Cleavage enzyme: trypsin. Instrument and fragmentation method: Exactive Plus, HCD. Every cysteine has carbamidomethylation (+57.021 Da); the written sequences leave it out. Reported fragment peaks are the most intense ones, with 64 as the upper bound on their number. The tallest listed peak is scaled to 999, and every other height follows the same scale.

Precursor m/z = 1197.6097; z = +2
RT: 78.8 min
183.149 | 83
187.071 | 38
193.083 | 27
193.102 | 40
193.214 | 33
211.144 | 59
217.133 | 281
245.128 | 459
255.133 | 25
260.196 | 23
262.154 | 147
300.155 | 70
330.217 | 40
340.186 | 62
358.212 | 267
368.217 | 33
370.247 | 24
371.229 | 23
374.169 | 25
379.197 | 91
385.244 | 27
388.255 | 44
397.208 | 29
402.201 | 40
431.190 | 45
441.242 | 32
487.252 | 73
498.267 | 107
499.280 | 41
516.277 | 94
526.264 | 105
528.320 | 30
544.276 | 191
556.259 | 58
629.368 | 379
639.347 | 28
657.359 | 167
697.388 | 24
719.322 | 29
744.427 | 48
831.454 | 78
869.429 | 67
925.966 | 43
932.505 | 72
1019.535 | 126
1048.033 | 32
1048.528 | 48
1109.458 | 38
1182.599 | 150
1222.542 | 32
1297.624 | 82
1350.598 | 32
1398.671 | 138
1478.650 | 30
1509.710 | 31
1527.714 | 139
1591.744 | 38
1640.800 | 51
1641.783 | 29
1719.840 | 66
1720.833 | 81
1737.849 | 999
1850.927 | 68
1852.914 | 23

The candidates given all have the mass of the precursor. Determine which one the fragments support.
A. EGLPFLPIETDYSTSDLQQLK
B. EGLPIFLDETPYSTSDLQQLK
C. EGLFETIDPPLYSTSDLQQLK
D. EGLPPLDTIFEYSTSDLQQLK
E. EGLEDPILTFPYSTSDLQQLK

A, sequence EGLPFLPIETDYSTSDLQQLK. Ion types: b and y; matched: 21 for A, 14 for B, 10 for C, 11 for D and 10 for E.

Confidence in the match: 0.99
Explained peaks: 1737.849 y15+; 245.128 PF internal; 629.368 a6+; 217.133 PF-CO internal; 358.212 LPF internal; 544.276 b5+; 657.359 b6+; 1182.599 y10+; 1527.714 y13+; 1398.671 y12+; 1019.535 y9+; 526.264 b5-H2O+; 516.277 a5+; 379.197 b4-H2O+; 183.149 LP-CO internal; 1297.624 y11+; 1720.833 y15-NH3+; 831.454 y7+; 932.505 y8+; 300.155 b3+; 1850.927 y16+; 869.429 y15++; 1719.840 y15-H2O+; 340.186 PIE internal; 211.144 LP internal; 556.259 PIETD internal; 1640.800 y14+; 1048.528 y18++ 13C; 744.427 y6+; 388.255 y3+; 925.966 y16++; 187.071 b2+; 1048.033 y18++; 1509.710 y13-H2O+; 719.322 PIETDY internal; 397.208 b4+; 639.347 b6-H2O+; 697.388 PFLPIE internal; 370.247 y3-H2O+; 371.229 y3-NH3+; 260.196 y2+